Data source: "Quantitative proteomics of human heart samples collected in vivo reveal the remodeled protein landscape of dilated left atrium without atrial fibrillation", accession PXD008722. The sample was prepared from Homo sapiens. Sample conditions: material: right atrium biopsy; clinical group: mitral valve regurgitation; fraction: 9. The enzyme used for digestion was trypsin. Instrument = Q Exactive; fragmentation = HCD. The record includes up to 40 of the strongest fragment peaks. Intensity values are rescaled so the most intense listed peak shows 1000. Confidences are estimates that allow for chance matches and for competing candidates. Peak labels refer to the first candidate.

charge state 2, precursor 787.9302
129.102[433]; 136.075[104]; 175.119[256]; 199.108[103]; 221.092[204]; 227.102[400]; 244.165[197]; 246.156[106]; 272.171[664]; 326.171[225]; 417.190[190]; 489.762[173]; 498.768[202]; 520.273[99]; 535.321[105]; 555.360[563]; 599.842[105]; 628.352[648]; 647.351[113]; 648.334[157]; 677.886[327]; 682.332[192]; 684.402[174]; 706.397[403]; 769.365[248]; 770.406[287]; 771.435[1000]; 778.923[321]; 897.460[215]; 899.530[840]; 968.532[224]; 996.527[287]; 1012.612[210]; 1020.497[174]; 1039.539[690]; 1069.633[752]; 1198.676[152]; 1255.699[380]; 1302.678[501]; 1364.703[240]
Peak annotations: 136.075 imm(Y) | 175.119 y1+ | 199.108 internal EP-CO | 221.092 b2+ | 227.102 internal EP | 246.156 y2+ | 535.321 y10++ | 555.360 y5+ | 599.842 y11++ | 628.352 y12++ | 677.886 y13++ | 684.402 y6+ | 706.397 y14++ | 771.435 y7+ | 778.923 precursor-H2O++ | 899.530 y8+ | 1012.612 y9+ | 1020.497 b10+ | 1069.633 y10+ | 1198.676 y11+ | 1255.699 y12+
Shortlist:
1. YGVGEGLKSEPIVAR, firm, 99%
Elemental formula: C70H115N19O22; Error: -0.4 ppm; Intensity explained: 58%; Bond coverage: 12 of 14; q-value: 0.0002; Protein's organism: Homo sapiens; Neutral mass: 1573.846 Da; Residues the ladder does not order: P11-V13